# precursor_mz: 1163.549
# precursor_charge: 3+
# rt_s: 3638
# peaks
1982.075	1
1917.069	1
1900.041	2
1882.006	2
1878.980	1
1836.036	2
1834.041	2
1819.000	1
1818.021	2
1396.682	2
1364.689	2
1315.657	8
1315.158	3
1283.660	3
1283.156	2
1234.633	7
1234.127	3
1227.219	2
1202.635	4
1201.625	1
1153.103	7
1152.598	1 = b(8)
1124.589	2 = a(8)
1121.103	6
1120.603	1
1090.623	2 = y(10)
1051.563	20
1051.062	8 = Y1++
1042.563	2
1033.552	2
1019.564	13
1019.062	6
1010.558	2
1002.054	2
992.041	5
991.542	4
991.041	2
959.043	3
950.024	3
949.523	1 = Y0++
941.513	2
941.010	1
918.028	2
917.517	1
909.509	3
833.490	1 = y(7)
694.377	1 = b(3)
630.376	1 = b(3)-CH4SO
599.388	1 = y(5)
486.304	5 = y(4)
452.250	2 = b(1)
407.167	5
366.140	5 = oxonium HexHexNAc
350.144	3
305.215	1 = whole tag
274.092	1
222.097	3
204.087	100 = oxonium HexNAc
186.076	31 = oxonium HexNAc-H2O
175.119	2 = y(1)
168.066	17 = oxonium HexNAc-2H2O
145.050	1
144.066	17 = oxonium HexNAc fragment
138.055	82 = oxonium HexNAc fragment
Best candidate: (tmtpro)-M(ox)IENGSLSFLPTLR carrying about 1591 Da of N-glycan of unsettled composition
Assignment confidence: 0.90
Neutral mass: 3487.625 Da

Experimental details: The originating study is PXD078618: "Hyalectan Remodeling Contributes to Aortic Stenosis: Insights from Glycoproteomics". Species of origin: Homo sapiens. The sample: material: aortic valve leaflet; extract: guanidine HCl extract, glycopeptide enriched (HILIC-Z); multiplexed groups: control valve, noncalcified and calcified regions of diseased valve, pooled reference. The protease used was trypsin. The peptide ions were fragmented by HCD; the mass spectrometer was Orbitrap Ascend.